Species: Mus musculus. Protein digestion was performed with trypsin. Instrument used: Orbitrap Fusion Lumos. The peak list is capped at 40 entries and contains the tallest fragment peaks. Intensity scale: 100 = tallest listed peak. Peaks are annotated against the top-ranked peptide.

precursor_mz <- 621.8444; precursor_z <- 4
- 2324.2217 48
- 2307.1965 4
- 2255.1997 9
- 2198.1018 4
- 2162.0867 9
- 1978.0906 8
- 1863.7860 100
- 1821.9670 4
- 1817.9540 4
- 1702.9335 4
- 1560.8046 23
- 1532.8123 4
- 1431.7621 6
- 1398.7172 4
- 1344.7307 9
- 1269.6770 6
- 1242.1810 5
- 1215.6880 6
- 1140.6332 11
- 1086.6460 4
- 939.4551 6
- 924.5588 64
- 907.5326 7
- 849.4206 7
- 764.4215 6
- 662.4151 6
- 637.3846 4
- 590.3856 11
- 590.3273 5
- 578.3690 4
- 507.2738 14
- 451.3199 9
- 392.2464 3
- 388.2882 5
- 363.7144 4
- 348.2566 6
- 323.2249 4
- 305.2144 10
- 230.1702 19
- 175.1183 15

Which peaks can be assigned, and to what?
- 175.12: y1
- 924.56: y5
- 1140.63: y7
- 1269.68: y8
- 1398.72: y9
- 1978.09: y11
- 392.25: b1
- 507.27: b2
- 1086.65: b4
- 1215.69: b5
- 1344.73: b6
- 1431.76: b7
- 1560.80: b8
- 907.53: y5-NH3
- 1532.81: a8
- 305.21: intact tag

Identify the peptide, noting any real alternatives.
[+304.2071]-SDFK[+304.2071]EESEPGYK[+304.2071]R
Chance of being right: 99%

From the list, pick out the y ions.
y1, y5, y7, y8, y9 and y11.

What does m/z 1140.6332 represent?
What appears at m/z 1140.6332 is y7, namely the last 7 residues (SEPGYKR), charge 1+.

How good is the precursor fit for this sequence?
The computed m/z is 621.8442; the error is therefore +0.3 ppm.

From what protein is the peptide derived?
Glutamine--tRNA ligase (Qars1, Q8BML9), residues 617 to 629.